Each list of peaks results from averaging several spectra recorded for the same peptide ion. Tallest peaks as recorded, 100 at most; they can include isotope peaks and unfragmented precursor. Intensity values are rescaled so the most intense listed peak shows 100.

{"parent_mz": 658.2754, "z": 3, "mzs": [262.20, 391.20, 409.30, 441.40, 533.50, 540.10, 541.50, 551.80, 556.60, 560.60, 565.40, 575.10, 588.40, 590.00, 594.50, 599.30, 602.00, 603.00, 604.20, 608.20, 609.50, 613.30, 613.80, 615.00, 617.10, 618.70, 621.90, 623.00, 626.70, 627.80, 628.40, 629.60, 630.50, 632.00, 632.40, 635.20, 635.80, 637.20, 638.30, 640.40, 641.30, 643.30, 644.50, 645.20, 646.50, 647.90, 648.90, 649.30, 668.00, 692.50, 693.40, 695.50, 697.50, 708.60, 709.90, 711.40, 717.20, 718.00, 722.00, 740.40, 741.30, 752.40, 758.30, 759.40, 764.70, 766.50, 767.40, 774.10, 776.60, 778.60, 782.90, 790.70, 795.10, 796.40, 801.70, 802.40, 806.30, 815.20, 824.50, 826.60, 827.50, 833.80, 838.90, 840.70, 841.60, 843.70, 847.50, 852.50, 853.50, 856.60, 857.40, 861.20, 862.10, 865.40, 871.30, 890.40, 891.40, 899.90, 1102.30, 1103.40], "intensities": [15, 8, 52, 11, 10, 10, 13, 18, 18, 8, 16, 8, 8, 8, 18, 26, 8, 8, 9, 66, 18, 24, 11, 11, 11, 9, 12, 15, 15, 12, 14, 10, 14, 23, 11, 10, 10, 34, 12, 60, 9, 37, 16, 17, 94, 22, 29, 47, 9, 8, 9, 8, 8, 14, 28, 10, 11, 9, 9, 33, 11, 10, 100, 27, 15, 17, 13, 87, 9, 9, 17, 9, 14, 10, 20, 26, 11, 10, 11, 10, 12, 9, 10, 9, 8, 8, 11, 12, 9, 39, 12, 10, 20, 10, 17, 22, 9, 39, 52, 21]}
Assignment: YEM[+15.9949]TSTEEDIDSFFSR [confident, 99%]
Modifications: oxidation on M3 | Formula: C84H121N19O34S | Calculated monoisotopic mass: 1971.8044 Da | Bond coverage: 7 of 15 | Protein match: Large ribosomal subunit protein mL57 (mrp15, Q9Y7Z7) | Protein positions: 42-57 | Taxon: Schizosaccharomyces pombe | Residues the ladder does not order: Y1-T6, E7-D9, S12-F13
Annotated peaks:
| m/z | ion |
|---|---|
| 262.20 | y2 |
| 409.30 | y3 |
| 643.30 | y5 |
| 758.30 | y6 |
| 871.30 | y7 |
| 623.00 | y10(2+) |
| 1102.30 | b9 |
| 551.80 | b9(2+) |
| 608.20 | b10(2+) |
| 782.90 | b13(2+) |
| 856.60 | b14(2+) |
| 899.90 | b15(2+) |
| 391.20 | y3-H2O |
| 774.10 | b13-H2O(2+) |
| 759.40 | y6+i |
| 1103.40 | b9+i |

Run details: The sample was taken from Schizosaccharomyces pombe. Method used for fragmentation: CID. MS2 resolution: low (0.5 m/z tolerance).